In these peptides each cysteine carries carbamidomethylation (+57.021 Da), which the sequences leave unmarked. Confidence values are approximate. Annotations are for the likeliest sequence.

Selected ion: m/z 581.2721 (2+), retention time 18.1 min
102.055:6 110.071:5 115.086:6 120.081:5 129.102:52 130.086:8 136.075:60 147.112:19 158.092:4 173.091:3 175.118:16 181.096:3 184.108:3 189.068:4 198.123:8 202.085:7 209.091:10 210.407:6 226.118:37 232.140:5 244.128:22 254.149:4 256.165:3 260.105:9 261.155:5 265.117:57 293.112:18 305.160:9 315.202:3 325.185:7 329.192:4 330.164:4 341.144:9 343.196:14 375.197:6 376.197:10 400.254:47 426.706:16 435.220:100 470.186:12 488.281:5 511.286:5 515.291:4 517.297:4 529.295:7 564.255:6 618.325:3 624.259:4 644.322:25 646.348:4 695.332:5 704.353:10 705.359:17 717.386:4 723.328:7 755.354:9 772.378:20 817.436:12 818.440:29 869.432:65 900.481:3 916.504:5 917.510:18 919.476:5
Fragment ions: 147.11 = y1, 400.25 = y4, 529.30 = y5, 644.32 = y6, 772.38 = y7, 869.43 = y8, 435.22 = y8^2, 293.11 = b2, 129.10 = y1-H2O, 130.09 = y1-NH3, 511.29 = y5-H2O, 755.35 = y7-NH3, 426.71 = y8-NH3^2, 265.12 = a2, 198.12 = int. PQ-CO, 226.12 = int. PQ, 254.15 = int. PGV, 341.14 = int. PQD, 470.19 = int. EPQD, 624.26 = int. PQDEPG, 102.06 = E immonium, 136.08 = Y immonium
Candidate sequences:
- YEPQDEPGVK: 99%
PTMs: none; Theoretical neutral mass: 1160.5350 Da; Precursor error: -4.6 ppm; Explained intensity: 65%; Cleavages seen: 6 of 9; Neutral mass: 1160.530 Da
Probably mixed in: DKVISELNNK (2+), giving 244.13 = b2, 261.16 = y2, 343.20 = b3, 375.20 = y3, 488.28 = y4, 704.35 = y6, 817.44 = y7, 916.50 = y8

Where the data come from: The specimen is from Actinia fragacea. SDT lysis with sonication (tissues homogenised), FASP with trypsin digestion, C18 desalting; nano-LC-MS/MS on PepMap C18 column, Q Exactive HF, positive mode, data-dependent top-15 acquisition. Conditions of this sample: extract: SDT buffer protein extract, trypsin digest. Protein digestion was performed with trypsin. Fragmentation by HCD; spectra measured on Q Exactive HF.